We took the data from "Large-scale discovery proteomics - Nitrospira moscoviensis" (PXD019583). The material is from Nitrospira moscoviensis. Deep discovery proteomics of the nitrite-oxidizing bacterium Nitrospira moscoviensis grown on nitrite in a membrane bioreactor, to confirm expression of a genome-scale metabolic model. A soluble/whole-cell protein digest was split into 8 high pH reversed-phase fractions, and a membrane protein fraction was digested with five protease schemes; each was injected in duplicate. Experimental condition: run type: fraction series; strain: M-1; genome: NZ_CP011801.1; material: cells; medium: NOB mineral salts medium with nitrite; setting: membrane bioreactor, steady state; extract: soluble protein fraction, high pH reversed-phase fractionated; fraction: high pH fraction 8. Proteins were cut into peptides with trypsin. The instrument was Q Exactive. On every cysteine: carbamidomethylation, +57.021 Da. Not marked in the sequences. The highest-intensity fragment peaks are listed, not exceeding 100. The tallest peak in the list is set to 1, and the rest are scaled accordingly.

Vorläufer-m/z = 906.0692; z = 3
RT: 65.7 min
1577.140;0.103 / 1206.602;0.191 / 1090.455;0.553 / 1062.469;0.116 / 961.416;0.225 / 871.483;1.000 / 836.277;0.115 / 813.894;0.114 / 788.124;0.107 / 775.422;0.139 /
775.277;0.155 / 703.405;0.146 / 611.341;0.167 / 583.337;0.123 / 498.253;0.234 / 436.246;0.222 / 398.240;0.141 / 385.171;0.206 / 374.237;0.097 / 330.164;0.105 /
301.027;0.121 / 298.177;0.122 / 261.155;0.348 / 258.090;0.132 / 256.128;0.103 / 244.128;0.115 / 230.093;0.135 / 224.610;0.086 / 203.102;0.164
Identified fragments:
y2 261.16
y3 374.24
y6 703.41
y8 871.48
y8 2+ 436.25
y11 1206.60
b2 203.10
b9 961.42
b10 1090.46
y2-NH3 244.13
b3-H2O 298.18
a10 1062.47
internal PC-CO 230.09
internal PAS 256.13
internal PC 258.09
internal SEL 330.16
internal PASE 385.17
internal PASEL 498.25
internal PASELI 611.34
Putative IDs:
1) TTISDDRGDEPCYDGYPASELINK	90%
Protein match: ATP citrate lyase, alpha subunit (aclA, A0A0K2G940) | Protein positions: 357-380 | Order taken from the database: I3-D9, P11-Y13, D14-Y16, P17-A18, S19-L21, N23-K24